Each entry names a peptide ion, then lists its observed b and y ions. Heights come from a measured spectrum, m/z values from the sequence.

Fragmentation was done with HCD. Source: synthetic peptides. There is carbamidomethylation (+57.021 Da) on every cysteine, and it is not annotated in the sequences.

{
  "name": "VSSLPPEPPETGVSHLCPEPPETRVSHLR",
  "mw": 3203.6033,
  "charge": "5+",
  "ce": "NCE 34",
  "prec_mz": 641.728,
  "Mz": [175.119, 187.108, 274.140, 288.203, 387.224, 397.891, 434.759, 473.256, 484.277, 526.600, 547.807, 596.333, 609.981, 611.362, 638.992, 660.855, 691.022, 709.381, 710.372, 724.704, 767.718, 789.396, 800.069, 807.425, 832.420, 845.938, 914.468, 957.984, 1086.553, 1199.600],
  "abundance": [222, 120, 49, 39, 60, 39, 315, 30, 82, 34, 56, 999, 53, 21, 39, 35, 56, 652, 273, 130, 75, 376, 283, 30, 329, 160, 106, 96, 37, 37],
  "ion": ["y(1)", "b(2)", "b(3)", "y(2)", "b(4)", "y(10)+++", "y(7)++", "y(12)+++", "b(5)", "y(13)+++", "y(9)++", "y(10)++", "y(15)+++", "y(5)", "y(16)+++", "y(11)++", "y(18)+++", "y(12)++", "b(7)", "y(19)+++", "y(20)+++", "y(13)++", "y(21)+++", "b(8)", "y(22)+++", "y(14)++", "y(15)++", "y(16)++", "y(19)++", "y(21)++"]
}

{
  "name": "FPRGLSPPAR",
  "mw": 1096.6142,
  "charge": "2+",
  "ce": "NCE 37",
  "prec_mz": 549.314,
  "Mz": [175.119, 245.128, 246.156, 343.209, 378.214, 401.230, 426.740, 427.254, 440.262, 458.251, 475.780, 527.294, 571.335, 658.367, 697.399, 755.420, 852.473, 923.510],
  "abundance": [999, 55, 27, 47, 281, 137, 88, 265, 374, 55, 274, 289, 63, 519, 704, 31, 24, 275],
  "ion": ["y(1)", "b(2)", "y(2)", "y(3)", "b(7)++", "b(3)", "b(8)++", "y(8)++", "y(4)", "b(4)", "y(9)++", "y(5)", "b(5)", "b(6)", "y(7)", "b(7)", "b(8)", "b(9)"]
}

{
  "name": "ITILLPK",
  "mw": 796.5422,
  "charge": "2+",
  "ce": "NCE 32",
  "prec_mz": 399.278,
  "Mz": [147.113, 215.139, 244.166, 292.213, 328.223, 357.250, 441.307, 470.334, 583.418, 684.465],
  "abundance": [69, 278, 999, 4, 299, 155, 31, 95, 113, 141],
  "ion": ["y(1)", "b(2)", "y(2)", "y(5)++", "b(3)", "y(3)", "b(4)", "y(4)", "y(5)", "y(6)"]
}

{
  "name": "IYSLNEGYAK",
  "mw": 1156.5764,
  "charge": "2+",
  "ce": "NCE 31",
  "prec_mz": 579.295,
  "Mz": [147.113, 218.150, 277.155, 364.187, 381.213, 438.235, 522.753, 567.277, 681.320, 794.404, 881.436, 1044.500],
  "abundance": [120, 76, 180, 55, 73, 151, 18, 97, 223, 153, 999, 330],
  "ion": ["y(1)", "y(2)", "b(2)", "b(3)", "y(3)", "y(4)", "y(9)++", "y(5)", "y(6)", "y(7)", "y(8)", "y(9)"]
}

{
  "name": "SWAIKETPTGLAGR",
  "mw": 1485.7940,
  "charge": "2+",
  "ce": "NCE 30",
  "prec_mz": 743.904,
  "Mz": [175.119, 232.140, 274.119, 303.178, 345.156, 416.262, 458.240, 473.283, 515.288, 571.830, 586.335, 607.349, 671.383, 700.388, 715.377, 772.431, 816.425, 901.474, 1029.569, 1071.547, 1142.653, 1213.690],
  "abundance": [67, 28, 379, 43, 999, 10, 142, 33, 284, 218, 20, 266, 516, 41, 149, 450, 122, 848, 753, 7, 171, 167],
  "ion": ["y(1)", "y(2)", "b(2)", "y(3)", "b(3)", "y(4)", "b(4)", "y(5)", "y(10)++", "y(11)++", "b(5)", "y(12)++", "y(7)", "y(13)++", "b(6)", "y(8)", "b(7)", "y(9)", "y(10)", "b(10)", "y(11)", "y(12)"]
}

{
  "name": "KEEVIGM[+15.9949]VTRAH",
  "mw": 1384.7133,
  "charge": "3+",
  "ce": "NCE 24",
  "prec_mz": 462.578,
  "Mz": [156.077, 192.111, 227.114, 242.635, 258.145, 292.169, 300.174, 328.684, 365.687, 383.215, 387.187, 394.198, 402.202, 450.740, 451.736, 484.263, 486.256, 500.274, 502.260, 564.795, 580.311, 583.331, 599.340, 615.829, 629.316, 656.361, 730.366, 787.388, 803.397, 900.472, 902.465],
  "abundance": [480, 15, 87, 70, 70, 166, 37, 97, 264, 141, 54, 648, 240, 375, 44, 904, 345, 215, 43, 614, 133, 632, 225, 467, 999, 421, 58, 259, 183, 51, 22],
  "ion": ["y(1)", "y(3)++", "y(2)", "y(4)++", "b(2)", "y(5)++", "b(5)++", "b(6)++", "y(6)++", "y(3)", "b(3)", "y(7)++", "b(7)++", "y(8)++", "b(8)++", "y(4)", "b(4)", "y(9)++", "b(9)++", "y(10)++", "b(10)++", "y(5)", "b(5)", "b(11)++", "y(11)++", "b(6)", "y(6)", "y(7)", "b(7)", "y(8)", "b(8)"]
}

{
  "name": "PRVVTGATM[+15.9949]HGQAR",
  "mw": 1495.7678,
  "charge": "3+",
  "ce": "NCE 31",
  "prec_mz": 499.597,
  "Mz": [175.119, 226.653, 246.156, 254.161, 284.651, 305.687, 341.206, 353.230, 358.169, 374.215, 391.730, 408.693, 431.236, 444.211, 452.298, 465.247, 472.722, 523.246, 533.777, 553.346, 562.287, 568.295, 572.780, 610.367, 622.314, 626.317, 661.835, 681.404, 715.330, 782.452, 816.378, 929.487],
  "abundance": [113, 31, 45, 81, 662, 30, 102, 54, 153, 97, 122, 226, 999, 35, 32, 61, 49, 68, 97, 31, 112, 958, 38, 220, 75, 107, 157, 473, 105, 230, 48, 250],
  "ion": ["y(1)", "b(4)++", "y(2)", "b(2)", "y(5)++", "b(6)++", "b(7)++", "b(3)", "y(6)++", "y(3)", "b(8)++", "y(7)++", "y(4)", "y(8)++", "b(4)", "b(9)++", "y(9)++", "y(10)++", "b(10)++", "b(5)", "b(11)++", "y(5)", "y(11)++", "b(6)", "y(12)++", "b(12)++", "b(13)++", "b(7)", "y(6)", "b(8)", "y(7)", "b(9)"]
}

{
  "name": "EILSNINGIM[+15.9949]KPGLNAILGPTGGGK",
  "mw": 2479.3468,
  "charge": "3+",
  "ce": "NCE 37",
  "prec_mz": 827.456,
  "Mz": [147.113, 204.134, 243.134, 261.156, 318.177, 356.218, 419.225, 443.250, 516.278, 557.293, 573.299, 626.356, 670.377, 686.383, 690.404, 763.922, 799.467, 841.441, 841.451, 848.974, 870.504, 897.993, 905.996, 954.525, 954.535, 962.538, 984.547, 1019.559, 1031.572, 1063.075, 1097.631, 1119.617, 1154.653, 1251.706, 1379.801, 1526.836],
  "abundance": [42, 84, 602, 133, 298, 91, 81, 35, 400, 41, 999, 76, 27, 604, 72, 27, 152, 26, 26, 31, 98, 14, 31, 17, 17, 17, 94, 9, 29, 10, 19, 10, 55, 515, 40, 15],
  "ion": ["y(1)", "y(2)", "b(2)", "y(3)", "y(4)", "b(3)", "y(5)", "b(4)", "y(6)", "b(5)", "y(7)", "y(14)++", "b(6)", "y(8)", "y(15)++", "y(16)++", "y(9)", "b(8)", "b(16)++", "y(18)++", "y(10)", "b(17)++", "y(19)++", "b(9)", "b(18)++", "y(20)++", "y(11)", "y(21)++", "b(20)++", "y(22)++", "y(12)", "y(23)++", "y(13)", "y(14)", "y(15)", "y(16)"]
}

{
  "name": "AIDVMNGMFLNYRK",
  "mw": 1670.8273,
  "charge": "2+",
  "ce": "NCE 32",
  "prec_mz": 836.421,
  "Mz": [147.113, 185.128, 300.155, 303.214, 399.224, 466.277, 571.792, 580.320, 637.313, 686.847, 693.404, 701.329, 744.360, 840.473, 971.513, 1028.535, 1142.578, 1273.618, 1372.686, 1487.713],
  "abundance": [39, 268, 999, 64, 218, 97, 33, 148, 85, 44, 124, 24, 52, 218, 111, 393, 576, 475, 74, 148],
  "ion": ["y(1)", "b(2)", "b(3)", "y(2)", "b(4)", "y(3)", "y(9)++", "y(4)", "y(10)++", "y(11)++", "y(5)", "b(7)", "y(12)++", "y(6)", "y(7)", "y(8)", "y(9)", "y(10)", "y(11)", "y(12)"]
}

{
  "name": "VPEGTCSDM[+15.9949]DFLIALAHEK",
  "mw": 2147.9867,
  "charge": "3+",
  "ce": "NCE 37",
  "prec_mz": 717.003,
  "Mz": [147.113, 197.128, 276.155, 299.171, 326.171, 334.690, 383.193, 391.232, 413.214, 484.240, 484.251, 597.336, 644.271, 668.373, 731.303, 781.457, 846.330, 894.541, 993.365, 1041.609, 1108.392, 1156.636, 1255.461, 1368.545],
  "abundance": [199, 199, 166, 35, 104, 23, 51, 34, 686, 567, 567, 407, 129, 999, 73, 720, 379, 325, 78, 56, 536, 58, 114, 35],
  "ion": ["y(1)", "b(2)", "y(2)", "y(5)++", "b(3)", "y(6)++", "b(4)", "y(7)++", "y(3)", "b(5)", "y(4)", "y(5)", "b(6)", "y(6)", "b(7)", "y(7)", "b(8)", "y(8)", "b(9)", "y(9)", "b(10)", "y(10)", "b(11)", "b(12)"]
}